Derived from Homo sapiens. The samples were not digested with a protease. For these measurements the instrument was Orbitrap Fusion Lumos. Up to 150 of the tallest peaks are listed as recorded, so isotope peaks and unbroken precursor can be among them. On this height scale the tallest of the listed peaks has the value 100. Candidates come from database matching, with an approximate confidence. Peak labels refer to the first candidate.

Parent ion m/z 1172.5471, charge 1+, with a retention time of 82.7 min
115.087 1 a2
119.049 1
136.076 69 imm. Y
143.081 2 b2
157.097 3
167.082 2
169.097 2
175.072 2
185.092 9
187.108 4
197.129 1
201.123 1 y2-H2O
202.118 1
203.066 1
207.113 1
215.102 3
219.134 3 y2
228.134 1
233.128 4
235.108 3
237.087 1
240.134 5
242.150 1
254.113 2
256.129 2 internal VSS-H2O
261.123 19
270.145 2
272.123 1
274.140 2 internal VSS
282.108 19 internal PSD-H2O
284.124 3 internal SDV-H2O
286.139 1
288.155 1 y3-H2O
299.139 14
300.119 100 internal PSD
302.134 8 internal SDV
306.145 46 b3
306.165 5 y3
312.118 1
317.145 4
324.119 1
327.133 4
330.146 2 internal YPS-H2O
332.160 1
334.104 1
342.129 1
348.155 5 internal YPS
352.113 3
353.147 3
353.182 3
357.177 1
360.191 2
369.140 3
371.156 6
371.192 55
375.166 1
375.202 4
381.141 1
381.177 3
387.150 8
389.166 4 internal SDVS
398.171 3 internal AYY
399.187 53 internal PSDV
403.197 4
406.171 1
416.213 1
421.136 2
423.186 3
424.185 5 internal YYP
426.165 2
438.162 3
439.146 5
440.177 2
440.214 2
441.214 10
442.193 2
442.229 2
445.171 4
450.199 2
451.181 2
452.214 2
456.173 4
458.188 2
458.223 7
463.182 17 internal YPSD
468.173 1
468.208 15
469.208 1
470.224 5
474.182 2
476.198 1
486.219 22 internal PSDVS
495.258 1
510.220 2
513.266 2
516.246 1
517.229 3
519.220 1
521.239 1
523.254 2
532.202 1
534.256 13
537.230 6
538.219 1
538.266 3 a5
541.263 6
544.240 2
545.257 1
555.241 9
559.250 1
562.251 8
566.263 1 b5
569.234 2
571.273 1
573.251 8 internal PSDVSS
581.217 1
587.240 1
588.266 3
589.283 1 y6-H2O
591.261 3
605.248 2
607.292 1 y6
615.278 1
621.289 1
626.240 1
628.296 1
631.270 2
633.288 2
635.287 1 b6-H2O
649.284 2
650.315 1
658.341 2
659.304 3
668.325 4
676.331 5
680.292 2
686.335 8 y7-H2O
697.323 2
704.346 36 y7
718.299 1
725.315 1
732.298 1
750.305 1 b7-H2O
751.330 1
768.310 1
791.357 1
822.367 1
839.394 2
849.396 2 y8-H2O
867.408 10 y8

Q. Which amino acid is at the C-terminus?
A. Leucine or isoleucine (L/I).

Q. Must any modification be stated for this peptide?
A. Negative.

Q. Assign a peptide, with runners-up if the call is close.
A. AAYYPSDVSSL [98%]

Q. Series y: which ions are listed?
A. y2, y3, y6, y7 and y8.

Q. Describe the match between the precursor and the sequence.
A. We calculate m/z 1172.5470, so the error is +0.1 ppm.